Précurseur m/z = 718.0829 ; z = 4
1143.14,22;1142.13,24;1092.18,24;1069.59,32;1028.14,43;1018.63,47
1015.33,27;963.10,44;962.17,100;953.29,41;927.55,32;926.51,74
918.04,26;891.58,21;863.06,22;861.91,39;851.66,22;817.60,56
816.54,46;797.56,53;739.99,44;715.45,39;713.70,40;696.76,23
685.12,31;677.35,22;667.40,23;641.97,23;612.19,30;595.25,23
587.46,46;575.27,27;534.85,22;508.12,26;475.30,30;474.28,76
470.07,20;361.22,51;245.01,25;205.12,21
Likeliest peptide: EKDSPHMQDPNQADEEAMTQIIRVS - confident
Modifications: none | Molecular formula: C117H189N35O45S2 | Matched intensity: 60% | Bond coverage: 13 of 24 | Protein's organism: Mus musculus
Fragment annotation: 205.12 = y2, 361.22 = y3, 470.07 = b12^3, 474.28 = y4, 475.30 = y4 iso1, 534.85 = b9^2, 575.27 = b15^3, 587.46 = y5, 641.97 = b17^3, 677.35 = b6-17, 696.76 = y12^2, 713.70 = precursor-18^4, 715.45 = y6, 739.99 = b13^2, 797.56 = b14^2, 816.54 = y7, 861.91 = b15^2, 926.51 = b16^2, 962.17 = b17^2, 1018.63 = y9, 1142.13 = b20^2

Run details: Organism: Mus musculus. Conditions of this sample: strain: Swiss; material: brain synaptic membrane fraction; time: postnatal day 15; extract: immunoprecipitation, on-bead tryptic digest. Cleaved with trypsin. Mass spectrometer Orbitrap Fusion Lumos, fragmentation HCD. MS2 resolution: low (0.5 m/z tolerance).